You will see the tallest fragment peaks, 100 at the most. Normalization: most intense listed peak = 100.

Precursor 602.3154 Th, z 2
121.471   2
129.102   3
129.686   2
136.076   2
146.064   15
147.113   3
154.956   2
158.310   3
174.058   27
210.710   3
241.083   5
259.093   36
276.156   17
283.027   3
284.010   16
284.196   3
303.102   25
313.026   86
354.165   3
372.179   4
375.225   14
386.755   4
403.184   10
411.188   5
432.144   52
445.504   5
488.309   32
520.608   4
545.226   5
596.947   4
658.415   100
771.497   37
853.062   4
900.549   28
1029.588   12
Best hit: [Carbamyl]-MEEIGILVEK, 0.90
Formula: C52H90N12O18S; Calculated mass: 1202.6217 Da; Intensity explained: 51%; Backbone bonds with an ion: 8 of 9; Source protein: 26S proteasome regulatory subunit 6B (PSMC4, P43686); Taxon: Homo sapiens; Measured neutral mass: 1202.616 Da; Residues whose order the peaks leave open: G5-I6
Ion assignments:
* 658.42 = y6+
* 771.50 = y7+
* 259.09 = int EE
* 488.31 = y4+
* 900.55 = y8+
* 276.16 = y2+
* 375.23 = y3+
* 1029.59 = y9+
* 241.08 = int EE-H2O
* 372.18 = int EEI
* 354.17 = int EEI-H2O
* 147.11 = y1+
* 284.20 = int IGI
* 129.10 = y1-H2O+

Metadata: Sample origin: Homo sapiens. The protease here was trypsin. MS2 fragmentation method: HCD.